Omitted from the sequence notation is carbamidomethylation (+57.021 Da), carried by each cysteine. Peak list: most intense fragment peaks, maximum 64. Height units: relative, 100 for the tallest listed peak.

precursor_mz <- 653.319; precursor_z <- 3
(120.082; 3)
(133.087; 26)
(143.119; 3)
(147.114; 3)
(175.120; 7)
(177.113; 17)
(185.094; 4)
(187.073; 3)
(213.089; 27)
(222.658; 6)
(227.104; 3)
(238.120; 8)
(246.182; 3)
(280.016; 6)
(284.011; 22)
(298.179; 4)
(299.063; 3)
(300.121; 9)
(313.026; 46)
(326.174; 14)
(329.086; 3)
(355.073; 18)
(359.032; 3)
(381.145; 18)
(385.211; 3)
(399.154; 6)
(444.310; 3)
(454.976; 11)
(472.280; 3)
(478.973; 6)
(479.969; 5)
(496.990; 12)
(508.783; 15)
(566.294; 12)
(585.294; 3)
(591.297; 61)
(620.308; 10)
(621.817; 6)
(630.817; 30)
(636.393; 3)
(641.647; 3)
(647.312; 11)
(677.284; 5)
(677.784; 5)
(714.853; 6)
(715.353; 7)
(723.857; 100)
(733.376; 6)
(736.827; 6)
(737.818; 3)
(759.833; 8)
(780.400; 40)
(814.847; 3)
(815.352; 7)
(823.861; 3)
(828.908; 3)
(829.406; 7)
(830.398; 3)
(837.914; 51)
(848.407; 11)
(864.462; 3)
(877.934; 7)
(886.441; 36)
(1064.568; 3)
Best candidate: (ac)-GSPDIWEDEKAEDLRR
Match confidence: 99%
Modified residues: acetylation on the N-terminus; Chemical formula: C83H128N24O31; Calculated monoisotopic mass: 1956.9177 Da; Matched intensity: 64%; Protein: Transcription factor AP-4 (TFAP4, Q01664); Residues: 138-153; Precursor neutral mass: 1956.935 Da; Order taken from the database: E9-D13, L14-R15
Ions assigned: y1 = 175.120 | int. SP = 185.094 | b2 = 187.073 | int. PD = 213.089 | y3(2+) = 222.658 | int. SPD = 300.121 | int. PDI = 326.174 | b4-18 = 381.145 | b4 = 399.154 | y3 = 444.310 | y8(2+) = 508.783 | y9(2+) = 566.294 | y14(3+) = 591.297 | y15(3+) = 620.308 | y10-18(2+) = 621.817 | y10(2+) = 630.817 | p-18(3+) = 647.312 | y11-18(2+) = 714.853 | y11-18(2+) M+1 = 715.353 | y11(2+) = 723.857 | y12(2+) = 780.400 | y13-18(2+) = 828.908 | y13-17(2+) = 829.406 | y13(2+) = 837.914 | y14-17(2+) = 877.934 | y14(2+) = 886.441

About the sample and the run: Origin (species): Homo sapiens. Peptide fragmentation: HCD.